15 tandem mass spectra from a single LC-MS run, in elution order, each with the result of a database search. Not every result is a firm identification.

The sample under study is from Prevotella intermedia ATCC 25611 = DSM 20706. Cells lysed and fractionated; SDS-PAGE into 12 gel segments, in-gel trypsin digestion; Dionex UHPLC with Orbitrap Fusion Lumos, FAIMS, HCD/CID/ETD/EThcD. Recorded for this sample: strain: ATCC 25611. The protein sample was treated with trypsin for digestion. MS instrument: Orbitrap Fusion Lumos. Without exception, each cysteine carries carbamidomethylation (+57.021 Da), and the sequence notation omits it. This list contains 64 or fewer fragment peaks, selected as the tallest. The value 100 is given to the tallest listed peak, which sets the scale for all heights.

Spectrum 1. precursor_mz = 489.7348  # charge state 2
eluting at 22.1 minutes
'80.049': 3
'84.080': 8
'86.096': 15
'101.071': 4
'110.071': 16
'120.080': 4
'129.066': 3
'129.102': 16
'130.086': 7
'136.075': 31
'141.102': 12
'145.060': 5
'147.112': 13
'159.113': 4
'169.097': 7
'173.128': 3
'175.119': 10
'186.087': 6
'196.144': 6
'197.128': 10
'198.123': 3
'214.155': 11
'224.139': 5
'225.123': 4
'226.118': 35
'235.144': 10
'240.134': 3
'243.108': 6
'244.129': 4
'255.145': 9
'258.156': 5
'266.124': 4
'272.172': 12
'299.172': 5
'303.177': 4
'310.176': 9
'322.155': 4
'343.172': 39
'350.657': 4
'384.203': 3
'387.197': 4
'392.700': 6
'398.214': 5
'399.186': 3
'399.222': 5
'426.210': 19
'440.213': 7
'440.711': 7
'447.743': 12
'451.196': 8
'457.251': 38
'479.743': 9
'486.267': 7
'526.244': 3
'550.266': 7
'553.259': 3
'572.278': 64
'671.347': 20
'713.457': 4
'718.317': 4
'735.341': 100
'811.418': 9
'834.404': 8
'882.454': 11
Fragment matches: 101.071 immonium Q, 136.075 immonium Y, 145.060 b2, 175.119 y1, 186.087 int GQ, 226.118 b3-H2O, 244.129 b3, 255.145 y2-NH3, 272.172 y2, 457.251 y4, 572.278 y5, 718.317 y6-NH3, 735.341 y6, 834.404 y7
Peptide: GSVYN[+0.9840]GQPR (almost certain)
Mods: deamidation on N5
Explained intensity: 45%
Cleavages seen: 6 of 8

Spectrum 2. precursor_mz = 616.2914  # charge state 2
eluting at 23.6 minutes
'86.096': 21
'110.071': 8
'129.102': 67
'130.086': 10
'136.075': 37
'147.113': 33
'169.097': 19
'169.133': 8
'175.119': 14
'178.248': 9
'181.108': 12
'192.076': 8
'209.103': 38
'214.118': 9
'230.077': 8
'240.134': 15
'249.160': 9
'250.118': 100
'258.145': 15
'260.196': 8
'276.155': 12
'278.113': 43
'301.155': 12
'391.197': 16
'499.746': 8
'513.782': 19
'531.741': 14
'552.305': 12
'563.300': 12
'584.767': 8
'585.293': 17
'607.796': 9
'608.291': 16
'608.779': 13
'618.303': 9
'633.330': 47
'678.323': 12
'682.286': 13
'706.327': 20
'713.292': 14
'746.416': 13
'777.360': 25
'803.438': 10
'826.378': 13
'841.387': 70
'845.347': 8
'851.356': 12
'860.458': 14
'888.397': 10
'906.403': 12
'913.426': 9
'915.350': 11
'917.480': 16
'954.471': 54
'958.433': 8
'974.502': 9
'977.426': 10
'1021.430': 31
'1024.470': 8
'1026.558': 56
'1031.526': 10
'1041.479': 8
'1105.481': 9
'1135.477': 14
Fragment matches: 86.096 immonium L/I, 129.102 y1-H2O, 130.086 y1-NH3, 136.075 immonium Y, 147.113 y1, 250.118 a2, 278.113 b2, 391.197 b3, 563.300 y4, 678.323 y5, 841.387 y6, 954.471 y7
Peptide: NYIYDRPM[+31.9898]K (highly likely)
Mods: dioxidation on M8
Explained intensity: 39%
Cleavages seen: 5 of 8

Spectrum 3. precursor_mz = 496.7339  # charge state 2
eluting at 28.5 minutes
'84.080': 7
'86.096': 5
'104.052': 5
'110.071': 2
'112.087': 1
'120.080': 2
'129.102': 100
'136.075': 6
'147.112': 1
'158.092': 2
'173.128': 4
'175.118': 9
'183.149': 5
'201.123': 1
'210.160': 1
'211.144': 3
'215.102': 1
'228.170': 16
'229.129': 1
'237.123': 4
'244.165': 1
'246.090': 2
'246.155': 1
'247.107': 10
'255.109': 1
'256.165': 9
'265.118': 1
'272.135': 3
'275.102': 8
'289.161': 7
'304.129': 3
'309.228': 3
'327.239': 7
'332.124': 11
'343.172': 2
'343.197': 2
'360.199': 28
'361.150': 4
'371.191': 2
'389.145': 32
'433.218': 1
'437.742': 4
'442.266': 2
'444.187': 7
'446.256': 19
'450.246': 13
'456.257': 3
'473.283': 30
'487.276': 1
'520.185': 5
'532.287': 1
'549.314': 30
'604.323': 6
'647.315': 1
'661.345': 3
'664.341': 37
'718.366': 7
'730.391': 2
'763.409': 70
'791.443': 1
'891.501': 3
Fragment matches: 86.096 immonium L/I, 104.052 immonium M, 112.087 immonium R-NH3, 136.075 immonium Y, 158.092 y1-NH3, 175.118 y1, 246.090 int GGM, 247.107 a2, 272.135 y2-NH3, 275.102 b2, 289.161 y2, 304.129 a3, 332.124 b3, 343.172 y3-NH3, 360.199 y3, 361.150 a4, 389.145 b4, 456.257 y4-NH3, 473.283 y4, 520.185 b5, 604.323 y5, 661.345 y6, 718.366 y7
Peptide: [-18.0106]-EYGGMLANR (more likely than not)

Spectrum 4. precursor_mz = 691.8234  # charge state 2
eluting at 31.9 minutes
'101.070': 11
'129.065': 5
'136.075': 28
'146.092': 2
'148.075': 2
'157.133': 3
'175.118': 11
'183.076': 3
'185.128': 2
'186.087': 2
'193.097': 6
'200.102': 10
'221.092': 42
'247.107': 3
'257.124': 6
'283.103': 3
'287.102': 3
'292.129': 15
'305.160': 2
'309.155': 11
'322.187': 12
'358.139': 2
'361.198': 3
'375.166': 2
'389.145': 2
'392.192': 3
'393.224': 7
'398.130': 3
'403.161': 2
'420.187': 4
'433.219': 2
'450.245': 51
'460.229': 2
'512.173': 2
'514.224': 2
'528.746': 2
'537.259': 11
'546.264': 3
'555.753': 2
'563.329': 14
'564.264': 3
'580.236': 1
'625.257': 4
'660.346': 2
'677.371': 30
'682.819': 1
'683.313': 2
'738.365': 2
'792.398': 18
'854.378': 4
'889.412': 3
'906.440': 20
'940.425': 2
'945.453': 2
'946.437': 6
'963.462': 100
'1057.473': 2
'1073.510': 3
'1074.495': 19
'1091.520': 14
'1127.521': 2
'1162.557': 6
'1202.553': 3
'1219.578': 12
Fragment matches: 101.070 immonium Q, 129.065 int GA, 136.075 immonium Y, 175.118 y1, 186.087 int QG, 193.097 a2, 200.102 int AQ, 221.092 b2, 257.124 int GAQ, 292.129 b3, 305.160 y2-NH3, 322.187 y2, 392.192 a4, 393.224 y3, 403.161 b4-NH3, 420.187 b4, 433.219 y4-NH3, 450.245 y4, 537.259 y10-H2O²⁺, 546.264 y10²⁺, 563.329 y5, 660.346 y6-NH3, 677.371 y6, 682.819 precursor-H2O²⁺, 683.313 precursor-NH3²⁺, 792.398 y7, 889.412 y8-NH3, 906.440 y8, 945.453 y9-H2O, 946.437 y9-NH3, 963.462 y9, 1073.510 y10-H2O, 1074.495 y10-NH3, 1091.520 y10, 1162.557 y11, 1202.553 y12-NH3, 1219.578 y12
Peptide: YGAQGNDNIGAFR (almost certain)
Mods: none
Explained intensity: 87%
Cleavages seen: 12 of 12

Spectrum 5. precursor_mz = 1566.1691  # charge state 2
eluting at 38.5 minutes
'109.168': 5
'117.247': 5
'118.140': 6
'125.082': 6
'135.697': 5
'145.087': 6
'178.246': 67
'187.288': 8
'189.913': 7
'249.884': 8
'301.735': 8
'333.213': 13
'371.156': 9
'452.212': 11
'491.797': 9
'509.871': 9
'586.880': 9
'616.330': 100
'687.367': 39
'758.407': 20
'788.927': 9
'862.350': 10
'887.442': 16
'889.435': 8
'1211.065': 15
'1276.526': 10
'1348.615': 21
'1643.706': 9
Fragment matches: 333.213 y3, 371.156 int PADS, 616.330 y6, 687.367 y7, 758.407 y8, 887.442 y9, 1348.615 y14
Peptide: VDSTEMTDSMQNDSLQGDSTTEAAPADSVK via the M+1 peak (about even)

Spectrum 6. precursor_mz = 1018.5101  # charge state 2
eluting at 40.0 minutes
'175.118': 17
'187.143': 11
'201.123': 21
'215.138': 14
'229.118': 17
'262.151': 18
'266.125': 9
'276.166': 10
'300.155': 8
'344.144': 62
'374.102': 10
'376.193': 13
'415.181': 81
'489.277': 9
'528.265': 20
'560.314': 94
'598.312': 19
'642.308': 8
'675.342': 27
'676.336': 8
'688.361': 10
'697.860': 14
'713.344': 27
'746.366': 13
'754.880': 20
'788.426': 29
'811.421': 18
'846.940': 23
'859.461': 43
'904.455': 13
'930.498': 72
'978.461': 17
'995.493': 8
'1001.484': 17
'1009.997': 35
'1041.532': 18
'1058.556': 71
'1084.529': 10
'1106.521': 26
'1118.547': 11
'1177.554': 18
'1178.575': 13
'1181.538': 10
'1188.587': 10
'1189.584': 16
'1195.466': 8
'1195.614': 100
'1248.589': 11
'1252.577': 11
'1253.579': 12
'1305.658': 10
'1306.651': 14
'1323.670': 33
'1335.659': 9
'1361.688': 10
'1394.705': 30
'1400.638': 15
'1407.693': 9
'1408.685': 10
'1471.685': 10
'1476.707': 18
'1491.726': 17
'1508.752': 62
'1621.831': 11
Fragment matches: 175.118 y1, 201.123 a2, 229.118 b2, 262.151 y2, 266.125 int QH, 300.155 int LDA, 344.144 b3, 376.193 y3, 415.181 b4, 489.277 y4, 528.265 b5, 560.314 y5, 598.312 y11²⁺, 642.308 b6, 675.342 y6, 697.860 y13²⁺, 713.344 b7, 746.366 y14-NH3²⁺, 754.880 y14²⁺, 788.426 y7, 811.421 y15²⁺, 846.940 y16²⁺, 859.461 y8, 904.455 y17²⁺, 930.498 y9, 978.461 b9, 1009.997 precursor-NH3²⁺, 1041.532 y10-NH3, 1058.556 y10, 1106.521 b10, 1177.554 b11, 1195.614 y11, 1248.589 b12, 1305.658 y12-H2O, 1306.651 y12-NH3, 1323.670 y12, 1361.688 b13, 1394.705 y13, 1476.707 b14, 1491.726 y14-NH3, 1508.752 y14, 1621.831 y15
Peptide: DLDAINAQHQAALDALNSR (almost certain)
Mods: none
Explained intensity: 83%
Cleavages seen: 17 of 18

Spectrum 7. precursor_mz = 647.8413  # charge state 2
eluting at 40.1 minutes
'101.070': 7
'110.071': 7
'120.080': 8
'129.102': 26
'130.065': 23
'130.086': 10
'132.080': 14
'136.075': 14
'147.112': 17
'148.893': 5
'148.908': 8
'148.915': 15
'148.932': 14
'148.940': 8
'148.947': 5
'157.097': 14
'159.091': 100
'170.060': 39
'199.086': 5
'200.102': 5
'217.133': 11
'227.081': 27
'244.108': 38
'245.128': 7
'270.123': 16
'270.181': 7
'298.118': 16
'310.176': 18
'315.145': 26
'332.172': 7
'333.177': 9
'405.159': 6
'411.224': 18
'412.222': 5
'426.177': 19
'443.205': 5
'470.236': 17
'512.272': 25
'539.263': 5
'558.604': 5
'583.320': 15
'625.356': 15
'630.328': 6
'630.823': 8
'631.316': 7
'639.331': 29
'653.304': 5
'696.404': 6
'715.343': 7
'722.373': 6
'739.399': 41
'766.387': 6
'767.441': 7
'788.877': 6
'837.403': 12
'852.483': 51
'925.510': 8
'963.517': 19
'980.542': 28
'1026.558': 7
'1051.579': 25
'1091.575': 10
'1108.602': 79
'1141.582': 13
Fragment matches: 101.070 immonium Q, 129.102 y1-H2O, 130.086 y1-NH3, 136.075 immonium Y, 147.112 y1, 159.091 immonium W, 200.102 int AQ, 244.108 b2, 310.176 y2, 315.145 b3, 411.224 y3, 426.177 b4-NH3, 443.205 b4, 512.272 y4, 539.263 b5-NH3, 625.356 y5, 639.331 precursor-NH3²⁺, 653.304 b6-NH3, 722.373 y6-NH3, 739.399 y6, 766.387 b7-NH3, 852.483 y7, 963.517 y8-NH3, 980.542 y8, 1051.579 y9, 1091.575 y10-NH3, 1108.602 y10
Peptide: WGAQLNLTTYK (more likely than not)

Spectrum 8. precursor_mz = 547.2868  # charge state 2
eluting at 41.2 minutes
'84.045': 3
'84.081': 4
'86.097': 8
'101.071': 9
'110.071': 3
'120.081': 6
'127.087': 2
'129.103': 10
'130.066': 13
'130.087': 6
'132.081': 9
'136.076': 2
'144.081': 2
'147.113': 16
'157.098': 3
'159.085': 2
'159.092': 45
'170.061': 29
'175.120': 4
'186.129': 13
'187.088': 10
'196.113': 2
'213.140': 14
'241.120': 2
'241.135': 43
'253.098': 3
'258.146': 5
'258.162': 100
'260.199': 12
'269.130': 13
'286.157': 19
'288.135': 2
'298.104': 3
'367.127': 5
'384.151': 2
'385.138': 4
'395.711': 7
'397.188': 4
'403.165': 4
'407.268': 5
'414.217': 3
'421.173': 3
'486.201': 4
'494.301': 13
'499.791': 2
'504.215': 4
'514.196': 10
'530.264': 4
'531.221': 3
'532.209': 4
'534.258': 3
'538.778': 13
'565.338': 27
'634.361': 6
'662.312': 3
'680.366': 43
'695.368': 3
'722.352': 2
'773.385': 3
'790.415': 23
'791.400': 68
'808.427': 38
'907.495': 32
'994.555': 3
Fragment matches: 84.045 immonium Q-NH3, 84.081 immonium K-NH3, 86.097 immonium L/I, 101.071 immonium Q, 120.081 immonium F, 129.103 y1-H2O, 130.087 y1-NH3, 147.113 y1, 159.092 immonium W, 258.162 a2, 260.199 y2, 286.157 b2, 395.711 y7-H2O²⁺, 397.188 b3-NH3, 407.268 y3, 414.217 b3, 421.173 int N[+0.9840]ASF, 494.301 y4, 538.778 precursor-NH3²⁺, 565.338 y5, 680.366 y6, 790.415 y7-H2O, 791.400 y7-NH3, 808.427 y7, 907.495 y8
Peptide: WVQN[+0.9840]ASFLK (almost certain)
Mods: deamidation on N4
Explained intensity: 68%
Cleavages seen: 8 of 8

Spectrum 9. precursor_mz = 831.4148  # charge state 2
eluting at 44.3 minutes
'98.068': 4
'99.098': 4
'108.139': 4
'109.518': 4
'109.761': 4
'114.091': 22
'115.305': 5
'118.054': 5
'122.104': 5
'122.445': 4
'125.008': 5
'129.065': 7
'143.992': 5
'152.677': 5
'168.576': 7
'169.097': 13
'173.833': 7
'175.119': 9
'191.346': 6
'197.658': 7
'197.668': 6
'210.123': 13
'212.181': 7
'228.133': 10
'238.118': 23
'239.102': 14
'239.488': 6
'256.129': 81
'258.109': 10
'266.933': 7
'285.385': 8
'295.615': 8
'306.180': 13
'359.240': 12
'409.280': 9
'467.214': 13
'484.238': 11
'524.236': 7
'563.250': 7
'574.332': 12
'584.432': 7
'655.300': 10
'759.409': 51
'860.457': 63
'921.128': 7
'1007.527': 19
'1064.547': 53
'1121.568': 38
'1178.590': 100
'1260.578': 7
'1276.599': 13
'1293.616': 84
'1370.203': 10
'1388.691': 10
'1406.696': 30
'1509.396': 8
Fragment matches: 114.091 a1, 175.119 y1, 228.133 a2, 238.118 b2-H2O, 239.102 b2-NH3, 256.129 b2, 359.240 y3, 467.214 b4-NH3, 484.238 b4, 524.236 b5-NH3, 574.332 y5, 655.300 b7, 759.409 y7, 860.457 y8, 1007.527 y9, 1064.547 y10, 1121.568 y11, 1178.590 y12, 1276.599 y13-NH3, 1293.616 y13, 1388.691 y14-H2O, 1406.696 y14
Peptide: [+42.0106]-VNLDGGGFTGQSQALR (about even)

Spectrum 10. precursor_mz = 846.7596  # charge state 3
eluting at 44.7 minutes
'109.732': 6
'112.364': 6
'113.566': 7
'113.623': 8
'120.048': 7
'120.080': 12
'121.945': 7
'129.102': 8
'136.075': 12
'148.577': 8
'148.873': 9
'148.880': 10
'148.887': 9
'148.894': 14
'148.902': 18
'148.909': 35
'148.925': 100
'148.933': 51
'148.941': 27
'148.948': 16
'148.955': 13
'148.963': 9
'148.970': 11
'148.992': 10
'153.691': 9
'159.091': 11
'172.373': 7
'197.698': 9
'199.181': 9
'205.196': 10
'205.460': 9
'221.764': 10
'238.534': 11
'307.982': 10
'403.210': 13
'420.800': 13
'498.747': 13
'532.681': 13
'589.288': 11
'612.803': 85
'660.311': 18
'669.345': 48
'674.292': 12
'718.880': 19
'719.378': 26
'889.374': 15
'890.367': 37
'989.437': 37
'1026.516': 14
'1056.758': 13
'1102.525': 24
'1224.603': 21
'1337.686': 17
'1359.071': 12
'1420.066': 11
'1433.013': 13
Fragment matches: 136.075 immonium Y, 403.210 y3, 612.803 b10²⁺, 660.311 y6, 669.345 b11²⁺, 718.880 b12²⁺, 719.378 b12²⁺+i, 890.367 y8, 989.437 y9, 1102.525 y10, 1224.603 b10, 1337.686 b11
Peptide: IDLHRPYVDDIVLVN[+0.9840]DAGEPMR (highly likely)
Mods: deamidation on N15
Explained intensity: 36%
Cleavages seen: 7 of 21

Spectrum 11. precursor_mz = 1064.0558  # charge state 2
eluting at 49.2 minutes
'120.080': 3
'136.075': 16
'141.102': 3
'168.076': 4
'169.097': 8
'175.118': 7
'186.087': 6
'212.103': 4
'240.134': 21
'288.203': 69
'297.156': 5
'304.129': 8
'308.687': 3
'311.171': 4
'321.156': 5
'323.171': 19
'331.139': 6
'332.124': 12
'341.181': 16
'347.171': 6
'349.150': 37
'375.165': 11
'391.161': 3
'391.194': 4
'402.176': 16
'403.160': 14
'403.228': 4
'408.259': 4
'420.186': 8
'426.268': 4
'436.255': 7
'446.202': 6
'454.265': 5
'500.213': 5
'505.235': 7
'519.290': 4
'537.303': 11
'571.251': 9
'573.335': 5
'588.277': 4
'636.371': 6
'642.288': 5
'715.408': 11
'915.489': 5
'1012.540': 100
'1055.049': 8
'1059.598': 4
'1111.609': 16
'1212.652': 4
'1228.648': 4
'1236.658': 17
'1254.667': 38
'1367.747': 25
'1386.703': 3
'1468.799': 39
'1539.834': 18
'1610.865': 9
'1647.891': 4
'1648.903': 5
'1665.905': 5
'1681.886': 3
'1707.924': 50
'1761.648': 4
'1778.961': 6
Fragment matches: 136.075 immonium Y, 141.102 int AP-CO, 168.076 b2-H2O, 169.097 int AP, 175.118 y1, 186.087 b2, 240.134 int APA, 288.203 y2, 311.171 int APAA, 321.156 a3, 331.139 b3-H2O, 332.124 b3-NH3, 341.181 int PAAT, 349.150 b3, 402.176 b4-H2O, 403.160 b4-NH3, 403.228 y3, 420.186 b4, 500.213 b5-NH3, 571.251 b6-NH3, 573.335 y5, 588.277 b6, 642.288 b7-NH3, 1055.049 precursor-H2O²⁺, 1367.747 y13, 1468.799 y14, 1539.834 y15, 1610.865 y16, 1707.924 y17, 1778.961 y18
Peptide: QGYAPAATVT[+27.9949]VPAEAVAVDLR (more likely than not)

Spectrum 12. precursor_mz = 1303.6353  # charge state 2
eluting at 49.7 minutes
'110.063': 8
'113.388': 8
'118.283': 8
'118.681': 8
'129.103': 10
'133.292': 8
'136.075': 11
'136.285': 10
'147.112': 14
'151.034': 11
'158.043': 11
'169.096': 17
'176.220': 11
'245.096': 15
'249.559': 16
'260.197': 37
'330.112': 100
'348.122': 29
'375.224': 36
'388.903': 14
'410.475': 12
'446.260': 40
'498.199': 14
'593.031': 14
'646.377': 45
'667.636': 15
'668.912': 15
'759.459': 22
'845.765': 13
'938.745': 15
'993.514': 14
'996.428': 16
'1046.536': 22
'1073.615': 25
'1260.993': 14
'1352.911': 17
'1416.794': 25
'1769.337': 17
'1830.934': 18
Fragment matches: 129.103 y1-H2O, 136.075 immonium Y, 147.112 y1, 169.096 int PA, 245.096 int M[+15.9949]P, 260.197 y2, 330.112 b3-H2O, 348.122 b3, 375.224 y3, 446.260 y4, 498.199 b5-H2O, 646.377 y6, 759.459 y7, 1073.615 y10, 1416.794 y13, 1830.934 y17
Peptide: EAM[+15.9949]PAPYGNNELTETNVISIADLK (highly likely)
Mods: oxidation on M3
Explained intensity: 61%
Cleavages seen: 10 of 23

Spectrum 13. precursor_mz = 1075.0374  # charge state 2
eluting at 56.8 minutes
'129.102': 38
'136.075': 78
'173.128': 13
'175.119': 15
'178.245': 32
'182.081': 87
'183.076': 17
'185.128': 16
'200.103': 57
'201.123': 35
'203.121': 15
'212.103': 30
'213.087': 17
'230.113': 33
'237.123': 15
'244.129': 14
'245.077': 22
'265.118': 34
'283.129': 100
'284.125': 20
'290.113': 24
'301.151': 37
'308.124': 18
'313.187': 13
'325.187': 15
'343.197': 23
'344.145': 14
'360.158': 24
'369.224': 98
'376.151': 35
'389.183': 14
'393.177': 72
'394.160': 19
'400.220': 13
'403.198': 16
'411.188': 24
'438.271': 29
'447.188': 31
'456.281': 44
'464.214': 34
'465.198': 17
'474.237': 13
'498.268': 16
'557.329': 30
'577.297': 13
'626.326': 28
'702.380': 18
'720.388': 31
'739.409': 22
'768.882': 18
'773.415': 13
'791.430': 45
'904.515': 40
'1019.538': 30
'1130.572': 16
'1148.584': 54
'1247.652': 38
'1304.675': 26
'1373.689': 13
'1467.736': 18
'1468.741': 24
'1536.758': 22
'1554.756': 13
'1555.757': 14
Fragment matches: 136.075 immonium Y, 173.128 int SI-CO, 182.081 y1, 185.128 int AL, 200.103 int AQ, 201.123 int SI, 212.103 int QT-H2O, 230.113 int QT, 244.129 int DK, 245.077 int DE, 265.118 y2-H2O, 283.129 y2, 290.113 int GYS-H2O, 301.151 int AQT, 308.124 int GYS, 313.187 int IAQ, 325.187 b3-H2O, 343.197 b3, 344.145 int DEV, 393.177 y3-H2O, 394.160 y3-NH3, 400.220 int SIAQ, 411.188 y3, 438.271 b4-H2O, 456.281 b4, 464.214 y4-H2O, 465.198 y4-NH3, 557.329 b5, 577.297 y5-H2O, 702.380 b6-H2O, 720.388 b6, 768.882 b14-H2O²⁺, 773.415 b7-H2O, 791.430 b7, 904.515 b8, 1019.538 b9, 1130.572 b10-H2O, 1148.584 b10, 1247.652 b11, 1304.675 b12, 1467.736 b13, 1468.741 b13+i, 1536.758 b14-H2O, 1554.756 b14, 1555.757 b14+i
Peptide: VDKLTYALDEVGYSIAQTY (almost certain)
Mods: none
Explained intensity: 74%
Cleavages seen: 15 of 18

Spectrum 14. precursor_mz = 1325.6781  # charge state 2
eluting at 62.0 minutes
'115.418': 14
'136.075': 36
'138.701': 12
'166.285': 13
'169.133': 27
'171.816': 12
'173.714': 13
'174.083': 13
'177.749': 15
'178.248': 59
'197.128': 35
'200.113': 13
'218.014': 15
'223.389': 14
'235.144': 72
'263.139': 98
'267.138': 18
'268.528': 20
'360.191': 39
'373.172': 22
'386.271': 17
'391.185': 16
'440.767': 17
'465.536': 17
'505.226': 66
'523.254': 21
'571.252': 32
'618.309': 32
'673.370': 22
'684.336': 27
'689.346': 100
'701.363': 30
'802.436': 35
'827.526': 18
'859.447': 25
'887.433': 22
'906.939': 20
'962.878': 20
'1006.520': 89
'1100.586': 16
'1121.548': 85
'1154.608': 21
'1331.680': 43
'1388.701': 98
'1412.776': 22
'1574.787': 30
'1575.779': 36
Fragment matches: 136.075 immonium Y, 169.133 int PV-CO, 197.128 int PV, 235.144 a2, 263.139 b2, 360.191 int PVY, 373.172 y3-H2O, 391.185 y3, 505.226 y4, 618.309 y5, 689.346 y6, 802.436 y7, 1006.520 y9, 1121.548 y10, 1331.680 y12, 1388.701 y13, 1574.787 y14, 1575.779 y14+i
Peptide: YVIPVYGNGLWGPIN[+0.9840]GFIALNEDK (highly likely)
Mods: deamidation on N15
Explained intensity: 62%
Cleavages seen: 11 of 23

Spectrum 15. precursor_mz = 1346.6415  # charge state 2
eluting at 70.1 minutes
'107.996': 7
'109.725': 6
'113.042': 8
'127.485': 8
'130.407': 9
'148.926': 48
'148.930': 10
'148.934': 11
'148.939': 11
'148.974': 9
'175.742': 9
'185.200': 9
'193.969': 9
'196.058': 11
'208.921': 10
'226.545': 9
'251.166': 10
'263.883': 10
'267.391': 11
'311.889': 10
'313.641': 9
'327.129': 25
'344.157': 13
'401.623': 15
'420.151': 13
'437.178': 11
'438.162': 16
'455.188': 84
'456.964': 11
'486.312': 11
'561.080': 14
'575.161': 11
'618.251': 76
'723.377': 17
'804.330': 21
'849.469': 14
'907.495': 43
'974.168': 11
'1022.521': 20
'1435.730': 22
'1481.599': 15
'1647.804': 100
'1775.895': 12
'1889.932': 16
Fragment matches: 327.129 b3, 437.178 b4-H2O, 438.162 b4-NH3, 455.188 b4, 618.251 b5, 723.377 y6, 804.330 b6, 907.495 y8, 1022.521 y9, 1435.730 y12, 1647.804 y14
Peptide: [+26.0157]-DGQQYWLQPDNWLDAIYSNALR (less likely) or [+26.0157]-DGQQYWLQPDNWIDAIYSNALR (less likely)